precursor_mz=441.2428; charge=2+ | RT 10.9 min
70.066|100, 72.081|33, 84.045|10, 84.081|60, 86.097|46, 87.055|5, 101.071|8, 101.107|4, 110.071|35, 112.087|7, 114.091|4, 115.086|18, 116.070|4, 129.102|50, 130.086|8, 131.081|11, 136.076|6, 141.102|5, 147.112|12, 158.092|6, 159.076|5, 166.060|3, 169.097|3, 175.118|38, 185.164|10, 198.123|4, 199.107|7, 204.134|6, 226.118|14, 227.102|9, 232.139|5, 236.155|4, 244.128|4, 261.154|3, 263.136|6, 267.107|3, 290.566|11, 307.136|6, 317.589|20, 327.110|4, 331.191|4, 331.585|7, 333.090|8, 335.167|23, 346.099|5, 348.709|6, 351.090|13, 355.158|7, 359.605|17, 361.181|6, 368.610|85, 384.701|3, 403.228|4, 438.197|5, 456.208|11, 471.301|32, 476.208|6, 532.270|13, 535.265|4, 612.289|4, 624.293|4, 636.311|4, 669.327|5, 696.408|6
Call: LVHEIDR [0.99]
Calculated monoisotopic mass: 880.4767 Da
Mass error: -6.4 ppm
Matched intensity: 26%
Taxon: Nitrospira moscoviensis
Peak identities:
immonium L/I: 86.097
y1: 175.118
immonium H: 110.071
immonium V: 72.081
y5^2: 335.167
y4: 532.270
a2: 185.164
immonium E-H2O: 84.045
immonium R-NH3: 112.087
y1-NH3: 158.092
y5: 669.327
y3: 403.228
y6^2: 384.701

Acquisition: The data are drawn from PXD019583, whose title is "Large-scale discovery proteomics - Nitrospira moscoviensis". Source organism: Nitrospira moscoviensis. Experimental condition: run type: fraction series; strain: M-1; genome: NZ_CP011801.1; material: cells; medium: NOB mineral salts medium with nitrite; setting: membrane bioreactor, steady state; extract: soluble protein fraction, high pH reversed-phase fractionated; fraction: high pH fraction 2. The digesting enzyme was trypsin. Instrument = Q Exactive.